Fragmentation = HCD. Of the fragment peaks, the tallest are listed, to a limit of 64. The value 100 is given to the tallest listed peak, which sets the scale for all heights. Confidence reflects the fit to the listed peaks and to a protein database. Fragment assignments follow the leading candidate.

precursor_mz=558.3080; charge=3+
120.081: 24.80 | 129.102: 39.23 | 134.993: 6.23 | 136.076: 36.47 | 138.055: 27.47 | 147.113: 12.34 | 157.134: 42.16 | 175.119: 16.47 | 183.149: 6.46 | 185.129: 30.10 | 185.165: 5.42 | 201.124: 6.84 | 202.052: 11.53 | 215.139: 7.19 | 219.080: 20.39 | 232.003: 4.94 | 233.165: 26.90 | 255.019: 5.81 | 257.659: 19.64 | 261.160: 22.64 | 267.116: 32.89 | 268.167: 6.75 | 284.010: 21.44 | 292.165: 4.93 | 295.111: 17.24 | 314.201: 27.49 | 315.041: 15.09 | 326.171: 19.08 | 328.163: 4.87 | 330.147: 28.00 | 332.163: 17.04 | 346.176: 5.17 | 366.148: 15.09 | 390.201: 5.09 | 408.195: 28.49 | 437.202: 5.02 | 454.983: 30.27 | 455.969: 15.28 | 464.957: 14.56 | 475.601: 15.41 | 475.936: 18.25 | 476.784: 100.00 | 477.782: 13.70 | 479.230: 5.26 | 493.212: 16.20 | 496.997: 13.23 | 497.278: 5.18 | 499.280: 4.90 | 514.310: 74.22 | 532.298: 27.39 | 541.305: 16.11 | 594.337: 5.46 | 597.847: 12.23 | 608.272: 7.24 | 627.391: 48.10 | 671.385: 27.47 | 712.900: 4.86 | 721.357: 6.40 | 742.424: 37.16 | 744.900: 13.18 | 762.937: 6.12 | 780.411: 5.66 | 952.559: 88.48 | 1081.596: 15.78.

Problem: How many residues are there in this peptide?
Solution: 14 residues.

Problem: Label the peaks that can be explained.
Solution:
476.784 → y8 2+
952.559 → y8
514.310 → y4
627.391 → y5
157.134 → a2
742.424 → y6
267.116 → int. M[Oxidation]F-CO
185.129 → b2
408.195 → int. M[Oxidation]FL
314.201 → y5 2+
671.385 → y11 2+
532.298 → y9-H2O 2+
233.165 → int. FL-CO
120.081 → immonium F
261.160 → int. FL
219.080 → int. AM[Oxidation]
257.659 → y4 2+
326.171 → int. PLD
295.111 → int. M[Oxidation]F
332.163 → b3
175.119 → y1
541.305 → y9 2+
1081.596 → y9
366.148 → int. AM[Oxidation]F
744.900 → y12 2+
597.847 → y10 2+
268.167 → b3-CH4SO
721.357 → b6
780.411 → y13 2+
479.230 → b4
497.278 → y4-NH3
390.201 → int. FLE
712.900 → y12-CH4SO 2+

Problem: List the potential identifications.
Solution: IAM[Oxidation]FLEPLDLPNKR
Chance of being right: 99%

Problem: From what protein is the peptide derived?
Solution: Sentrin-specific protease 8 (SENP8, Q96LD8), residues 71 to 84.